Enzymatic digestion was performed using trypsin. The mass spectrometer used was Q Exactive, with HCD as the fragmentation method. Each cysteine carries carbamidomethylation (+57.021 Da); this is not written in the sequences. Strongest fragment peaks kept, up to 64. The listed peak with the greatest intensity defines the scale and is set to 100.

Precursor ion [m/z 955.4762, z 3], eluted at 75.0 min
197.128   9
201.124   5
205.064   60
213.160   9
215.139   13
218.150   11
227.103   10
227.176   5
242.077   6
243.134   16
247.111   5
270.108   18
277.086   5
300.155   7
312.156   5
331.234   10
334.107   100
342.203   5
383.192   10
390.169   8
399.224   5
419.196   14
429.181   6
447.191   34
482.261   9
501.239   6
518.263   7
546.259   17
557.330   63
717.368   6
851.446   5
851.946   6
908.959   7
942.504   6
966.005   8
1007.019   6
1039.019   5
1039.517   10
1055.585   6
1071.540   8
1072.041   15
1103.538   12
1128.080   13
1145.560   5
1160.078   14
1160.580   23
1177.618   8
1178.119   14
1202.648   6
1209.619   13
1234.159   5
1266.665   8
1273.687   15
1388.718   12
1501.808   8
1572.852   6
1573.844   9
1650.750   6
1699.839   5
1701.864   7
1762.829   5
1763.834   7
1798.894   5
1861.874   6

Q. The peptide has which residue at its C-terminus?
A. Lysine, written K.

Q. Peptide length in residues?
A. 25 amino acid residues.

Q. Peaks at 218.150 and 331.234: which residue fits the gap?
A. The peaks are 113.084 apart, matching leucine or isoleucine (L/I) with residue mass 113.084.

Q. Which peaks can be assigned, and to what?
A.
y2 +AK 218.150
y3 +I 331.234
y5 +PE 557.330
y8 +NRD 942.504
y9 +I 1055.585
y10 +F 1202.648
y11 +A 1273.687
y12 +D 1388.718
y13 +I 1501.808
y14 +A 1572.852
y15++ +E 851.446
y16++ +D 908.959
y18++ +M(ox)L 1039.019
y19++ +E 1103.538
y20++ +I 1160.078
y21++ +V 1209.619
b2 +M(ox)G 205.064
b3 +E 334.107
b4 +I 447.191
b5 +V 546.259
y2-NH3 201.124
y16-H2O 1798.894
y18-CH4SO++ 1007.019
y19-CH4SO++ 1071.540
y20-CH4SO++ 1128.080
y21-CH4SO++ 1177.618
b3-CH4SO 270.108
b4-CH4SO 383.192
b4-H2O 429.181
b5-CH4SO 482.261
a4 419.196
a5 518.263
int(IV) 213.160
int(EI-CO) 215.139
int(PE) 227.103
int(EI) 243.134
int(EM(ox)) 277.086
int(GEI) 300.155
int(EIV) 342.203
int(IEM(ox)) 390.169
int(GEIV) 399.224
y15++ isotope 851.946
y18++ isotope 1039.517
y19-CH4SO++ isotope 1072.041
y20++ isotope 1160.580
y21-CH4SO++ isotope 1178.119
y14 isotope 1573.844

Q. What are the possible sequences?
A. M(ox)GEIVIEM(ox)LDEAIDAFINRDPEIAK (prob. 99%)

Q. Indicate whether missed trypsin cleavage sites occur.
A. The peptide has 1, after R19.

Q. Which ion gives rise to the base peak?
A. Peak at m/z 334.107, assigned b3: the first 3 residues (MGE), charge 1+.